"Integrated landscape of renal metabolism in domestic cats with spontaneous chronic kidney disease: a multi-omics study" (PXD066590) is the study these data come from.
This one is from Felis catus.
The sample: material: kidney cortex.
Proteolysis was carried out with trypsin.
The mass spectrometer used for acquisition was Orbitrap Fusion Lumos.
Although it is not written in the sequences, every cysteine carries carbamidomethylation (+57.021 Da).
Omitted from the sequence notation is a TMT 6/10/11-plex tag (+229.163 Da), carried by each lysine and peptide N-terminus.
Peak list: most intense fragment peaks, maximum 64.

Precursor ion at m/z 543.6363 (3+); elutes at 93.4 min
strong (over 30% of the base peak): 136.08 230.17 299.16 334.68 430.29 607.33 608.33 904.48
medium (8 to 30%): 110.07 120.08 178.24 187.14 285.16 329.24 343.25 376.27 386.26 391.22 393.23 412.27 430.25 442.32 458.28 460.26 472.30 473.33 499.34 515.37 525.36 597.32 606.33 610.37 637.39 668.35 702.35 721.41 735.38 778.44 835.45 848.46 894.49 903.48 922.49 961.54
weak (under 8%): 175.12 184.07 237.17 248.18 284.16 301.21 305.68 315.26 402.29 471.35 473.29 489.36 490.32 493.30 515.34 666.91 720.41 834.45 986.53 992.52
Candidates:
- TEHALLEGFNIR (very strong)
Molecular formula: C70[13C]4H118N19[15N]O21; Calculated monoisotopic mass: 1627.8885 Da; Intensity explained: 29%; Protein match: VPS33B late endosome and lysosome associated (VPS33B, A0ABI7YFW5); Species: Felis catus; Measured neutral mass: 1627.887 Da
Peak assignments:
m/z 110.07: immonium H
m/z 120.08: immonium F
m/z 175.12: y1
m/z 230.17: intact tag
m/z 299.16: b3²⁺
m/z 334.68: b4²⁺
m/z 391.22: b5²⁺
m/z 460.26: b2
m/z 597.32: b3
m/z 606.33: y5
m/z 668.35: b4
m/z 735.38: y6
m/z 848.46: y7
m/z 961.54: y8